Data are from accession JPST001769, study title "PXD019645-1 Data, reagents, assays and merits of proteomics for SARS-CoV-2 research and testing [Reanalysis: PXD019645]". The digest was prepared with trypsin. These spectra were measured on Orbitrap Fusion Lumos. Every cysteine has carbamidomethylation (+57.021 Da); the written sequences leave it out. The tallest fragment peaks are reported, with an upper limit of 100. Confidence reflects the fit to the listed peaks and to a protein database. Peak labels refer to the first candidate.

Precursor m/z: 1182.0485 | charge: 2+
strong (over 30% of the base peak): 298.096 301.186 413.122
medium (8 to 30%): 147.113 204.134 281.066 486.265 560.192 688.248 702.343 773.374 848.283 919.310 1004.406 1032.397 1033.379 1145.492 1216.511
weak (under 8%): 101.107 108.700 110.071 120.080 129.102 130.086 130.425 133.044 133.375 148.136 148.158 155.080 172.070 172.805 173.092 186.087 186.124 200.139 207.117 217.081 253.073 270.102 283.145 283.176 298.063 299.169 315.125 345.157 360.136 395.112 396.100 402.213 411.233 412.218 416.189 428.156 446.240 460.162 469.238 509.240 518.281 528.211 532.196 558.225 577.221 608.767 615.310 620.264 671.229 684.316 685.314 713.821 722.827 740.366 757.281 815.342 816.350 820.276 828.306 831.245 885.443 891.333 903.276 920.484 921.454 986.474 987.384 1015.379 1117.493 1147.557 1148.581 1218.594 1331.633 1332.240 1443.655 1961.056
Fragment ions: y1 = 147.11; y2 = 204.13; y3 = 301.19; y5 = 486.27; y6 = 615.31; y7 = 702.34; y8 = 773.37; y11 = 1147.56; y12 = 1218.59; b2 = 298.10; b3 = 413.12; b4 = 560.19; b5 = 688.25; b6 = 848.28; b7 = 919.31; b8 = 1032.40; b9 = 1145.49; b10 = 1216.51; b10^2 = 608.77; b12 = 1443.66; y1-H2O = 129.10; y1-NH3 = 130.09; y2-H2O = 186.12; y3-H2O = 283.18; y4-H2O = 411.23; y4-NH3 = 412.22; y5-NH3 = 469.24; y7-NH3 = 685.31; b3-H2O = 395.11; b5-NH3 = 671.23; b6-NH3 = 831.25; b8-NH3 = 1015.38; b12-NH3^2 = 713.82; a1 = 133.04; a2 = 270.10; a4 = 532.20; a8 = 1004.41; a9 = 1117.49; PG internal = 155.08; AN internal = 186.09; SE internal = 217.08; LAN internal = 299.17; CAL internal = 345.16; ANLF internal = 446.24; immonium K = 101.11; immonium H = 110.07; immonium F = 120.08
Peptide matches:
#1 CHDFQCALLANLFASEGQPGK (confidence 99%)
Precursor mass error: -0.4 ppm | Precursor neutral mass: 2362.082 Da